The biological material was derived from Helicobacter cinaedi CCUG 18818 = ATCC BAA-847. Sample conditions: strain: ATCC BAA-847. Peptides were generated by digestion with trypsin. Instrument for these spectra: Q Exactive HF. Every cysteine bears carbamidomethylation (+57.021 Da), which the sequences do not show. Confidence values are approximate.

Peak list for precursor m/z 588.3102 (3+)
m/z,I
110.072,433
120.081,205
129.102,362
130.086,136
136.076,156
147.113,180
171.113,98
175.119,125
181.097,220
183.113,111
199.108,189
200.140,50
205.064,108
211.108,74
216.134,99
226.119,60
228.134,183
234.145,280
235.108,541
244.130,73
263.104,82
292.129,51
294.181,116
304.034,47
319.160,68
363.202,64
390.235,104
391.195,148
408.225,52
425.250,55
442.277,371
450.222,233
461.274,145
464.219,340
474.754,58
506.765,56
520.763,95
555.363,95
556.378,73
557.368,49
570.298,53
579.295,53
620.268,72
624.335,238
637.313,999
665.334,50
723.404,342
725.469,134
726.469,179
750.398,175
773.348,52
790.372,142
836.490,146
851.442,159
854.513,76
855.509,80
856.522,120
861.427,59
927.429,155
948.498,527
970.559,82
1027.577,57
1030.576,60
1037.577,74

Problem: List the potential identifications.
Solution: DFDKNLGHIVYAGVSK [99%]

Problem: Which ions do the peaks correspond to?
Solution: 235.108 -> a2, 110.072 -> imm(H), 129.102 -> y1-H2O, 723.404 -> y7, 464.219 -> b8^2, 234.145 -> y2, 624.335 -> y6, 120.081 -> imm(F), 228.134 -> int. NL, 147.113 -> y1, 136.076 -> imm(Y), 927.429 -> b8, 391.195 -> int. FDK, 836.490 -> y8, 461.274 -> y5, 790.372 -> b7, 130.086 -> y1-NH3, 390.235 -> y4, 216.134 -> y2-H2O, 171.113 -> int. LG, 520.763 -> b9^2, 263.104 -> b2, 244.130 -> int. DK, 620.268 -> b5, 1030.576 -> y10, 570.298 -> b10^2, 773.348 -> b7-NH3, 292.129 -> int. YAG, 200.140 -> int. NL-CO
Further peaks fit a co-eluting peptide: M[+15.9949]GNEGLIPGLR, 2+, precursor 586.81. Ions: 175.119 -> y1, 205.064 -> b2, 442.277 -> y4, 555.363 -> y5, 725.469 -> y7, 854.513 -> y8